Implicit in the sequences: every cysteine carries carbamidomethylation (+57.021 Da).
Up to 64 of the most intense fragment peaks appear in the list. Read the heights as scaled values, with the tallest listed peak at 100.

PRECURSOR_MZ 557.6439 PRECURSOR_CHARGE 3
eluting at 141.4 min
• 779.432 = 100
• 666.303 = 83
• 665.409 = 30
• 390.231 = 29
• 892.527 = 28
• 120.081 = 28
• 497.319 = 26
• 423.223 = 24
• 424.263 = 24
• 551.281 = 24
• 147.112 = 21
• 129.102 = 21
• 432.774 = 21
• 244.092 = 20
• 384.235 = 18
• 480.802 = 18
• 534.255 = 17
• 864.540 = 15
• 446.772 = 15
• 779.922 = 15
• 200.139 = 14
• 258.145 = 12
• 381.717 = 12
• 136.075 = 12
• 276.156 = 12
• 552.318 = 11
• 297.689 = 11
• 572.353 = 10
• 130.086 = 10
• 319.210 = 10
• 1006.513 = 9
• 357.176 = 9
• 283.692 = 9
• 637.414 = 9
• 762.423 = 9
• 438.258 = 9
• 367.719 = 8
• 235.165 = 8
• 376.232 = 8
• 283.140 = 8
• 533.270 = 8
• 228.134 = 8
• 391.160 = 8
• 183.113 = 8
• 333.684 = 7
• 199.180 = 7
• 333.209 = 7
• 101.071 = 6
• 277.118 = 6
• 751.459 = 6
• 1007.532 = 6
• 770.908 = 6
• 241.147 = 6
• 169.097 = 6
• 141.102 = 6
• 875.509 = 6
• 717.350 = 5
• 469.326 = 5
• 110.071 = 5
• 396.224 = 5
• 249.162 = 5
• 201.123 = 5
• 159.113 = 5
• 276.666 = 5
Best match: INRIPANLLDQFEK (50%); else INRLPANLLDQFEK (50%)
These differ only by I and L, which have the same mass.
Precursor neutral mass: 1669.910 Da
Assignments (top candidate): imm Q = 101.071 | imm F = 120.081 | y1-H2O = 129.102 | y1-NH3 = 130.086 | int(PA-CO) = 141.102 | y1 = 147.112 | int(PA) = 169.097 | a2 = 200.139 | b2 = 228.134 | int(DQ) = 244.092 | b4 2+ = 249.162 | y2-H2O = 258.145 | y2 = 276.156 | int(FE) = 277.118 | int(PAN) = 283.140 | b5 2+ = 297.689 | b6 2+ = 333.209 | int(LDQ) = 357.176 | b7-NH3 2+ = 381.717 | b3 = 384.235 | b7 2+ = 390.231 | int(DQF) = 391.160 | int(IPAN) = 396.224 | y3 = 423.223 | b8-NH3 2+ = 438.258 | b8 2+ = 446.772 | a4 = 469.326 | b4 = 497.319 | y4-H2O = 533.270 | y4-NH3 = 534.255 | y4 = 551.281 | b10-NH3 2+ = 552.318 | a6 = 637.414 | b6 = 665.409 | y5 = 666.303 | b7-NH3 = 762.423 | y13-NH3 2+ = 770.908 | y13 2+ = 779.432 | a8 = 864.540 | b8-NH3 = 875.509 | b8 = 892.527 | y8 = 1006.513

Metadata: Sample: Homo sapiens. Protein cleavage by trypsin. Which fragmentation method? HCD.